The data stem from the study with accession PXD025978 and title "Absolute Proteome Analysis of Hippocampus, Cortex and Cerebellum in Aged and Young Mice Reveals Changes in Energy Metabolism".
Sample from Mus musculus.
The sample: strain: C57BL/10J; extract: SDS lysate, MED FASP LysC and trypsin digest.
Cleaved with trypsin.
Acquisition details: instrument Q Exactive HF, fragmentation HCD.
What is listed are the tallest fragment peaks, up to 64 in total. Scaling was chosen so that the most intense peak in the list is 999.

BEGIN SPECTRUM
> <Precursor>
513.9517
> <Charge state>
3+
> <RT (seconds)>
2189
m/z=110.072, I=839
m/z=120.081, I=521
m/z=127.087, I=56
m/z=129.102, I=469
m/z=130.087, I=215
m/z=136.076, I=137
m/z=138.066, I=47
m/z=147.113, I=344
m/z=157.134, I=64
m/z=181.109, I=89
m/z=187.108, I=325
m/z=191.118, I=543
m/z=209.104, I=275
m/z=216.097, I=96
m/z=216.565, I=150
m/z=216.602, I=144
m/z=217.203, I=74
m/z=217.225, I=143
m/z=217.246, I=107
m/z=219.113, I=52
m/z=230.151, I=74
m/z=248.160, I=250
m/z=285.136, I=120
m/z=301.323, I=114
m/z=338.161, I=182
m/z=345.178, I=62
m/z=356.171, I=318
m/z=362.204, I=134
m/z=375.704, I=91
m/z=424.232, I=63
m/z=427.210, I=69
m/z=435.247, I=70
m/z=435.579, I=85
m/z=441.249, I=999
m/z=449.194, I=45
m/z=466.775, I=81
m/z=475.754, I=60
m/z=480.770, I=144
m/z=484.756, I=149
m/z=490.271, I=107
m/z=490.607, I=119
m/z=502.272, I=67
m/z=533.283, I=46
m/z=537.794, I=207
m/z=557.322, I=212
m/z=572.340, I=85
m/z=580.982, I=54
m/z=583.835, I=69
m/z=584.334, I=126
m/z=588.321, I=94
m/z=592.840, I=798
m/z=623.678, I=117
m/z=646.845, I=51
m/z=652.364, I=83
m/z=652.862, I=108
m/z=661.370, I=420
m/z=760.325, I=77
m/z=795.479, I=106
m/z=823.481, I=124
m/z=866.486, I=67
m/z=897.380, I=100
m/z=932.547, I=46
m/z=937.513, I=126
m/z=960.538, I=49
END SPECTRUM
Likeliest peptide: AFHAALRNSPINTK (99%)
Elemental formula: C68H110N22O19
Calculated mass: 1538.8318 Da
Precursor mass error: +1.0 ppm
Matched intensity: 71%
Backbone bonds with an ion: 9 of 13
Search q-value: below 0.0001
Protein match: Actin-related protein 2/3 complex subunit 5-like protein (Arpc5l, Q9D898)
Position in protein: 56-69
Measured neutral mass: 1538.833 Da
Residues whose order the peaks leave open: A5-S9
Assignments: y12^3+ at 441.249, H immonium at 110.072, y11^2+ at 592.840, a2 at 191.118, F immonium at 120.081, y1-H2O at 129.102, y12^2+ at 661.370, y1 at 147.113, b3 at 356.171, internal HA at 209.104, y2 at 248.160, y1-NH3 at 130.087, y10^2+ at 557.322, b3-H2O at 338.161, b9^2+ at 484.756, y3 at 362.204, internal FH at 285.136, y13^3+ iso1 at 490.607, y12-NH3^2+ at 652.862, y13^3+ at 490.271, internal NT at 216.097, b7-NH3^2+ at 375.704, internal HA-CO at 181.109, y5 at 572.340, y12-H2O^2+ at 652.364, y2-H2O at 230.151, y11-H2O^2+ at 583.835, b4 at 427.210, y3-NH3 at 345.178, b9-H2O^2+ at 475.754, b2 at 219.113, b12^2+ at 646.845, b10^2+ at 533.283